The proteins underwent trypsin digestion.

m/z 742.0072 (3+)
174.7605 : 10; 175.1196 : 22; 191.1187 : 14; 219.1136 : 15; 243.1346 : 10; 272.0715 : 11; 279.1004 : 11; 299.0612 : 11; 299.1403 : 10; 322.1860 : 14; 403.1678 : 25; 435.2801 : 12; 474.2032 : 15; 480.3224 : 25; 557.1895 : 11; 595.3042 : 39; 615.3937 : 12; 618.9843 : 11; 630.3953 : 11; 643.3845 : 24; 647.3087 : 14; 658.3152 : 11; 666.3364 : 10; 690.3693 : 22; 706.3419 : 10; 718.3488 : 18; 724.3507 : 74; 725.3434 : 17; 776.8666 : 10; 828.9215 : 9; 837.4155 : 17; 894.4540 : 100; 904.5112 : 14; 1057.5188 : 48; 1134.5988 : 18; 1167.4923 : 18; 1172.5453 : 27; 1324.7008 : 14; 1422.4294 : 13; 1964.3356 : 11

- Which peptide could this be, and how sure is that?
  - FALEDAAGNYDYGLEC[Carbamidomethyl]LFR	99%

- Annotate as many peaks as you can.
  175.12 [y1]; 191.12 [a2]; 219.11 [b2]; 243.13 [int(LE)]; 279.10 [int(YD)]; 322.19 [y2]; 403.17 [int(LEC[Carbamidomethyl])]; 435.28 [y3]; 595.30 [y4]; 647.31 [b6]; 706.34 [y5-18]; 718.35 [b7]; 724.35 [y5]; 837.42 [y6]; 894.45 [y7]; 1057.52 [y8]; 1167.49 [b11]; 1172.55 [y9]

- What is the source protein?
  La-related protein 1A (LARP1A, Q940X9), residues 723 to 741; it is shared, with other genes numbering 4.

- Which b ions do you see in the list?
  b2, b6, b7 and b11.

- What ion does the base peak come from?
  m/z 894.4540: y7, the last 7 residues (GLECLFR), charge 1+.

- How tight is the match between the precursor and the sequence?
  Computed m/z 742.0054, giving +2.5 ppm error.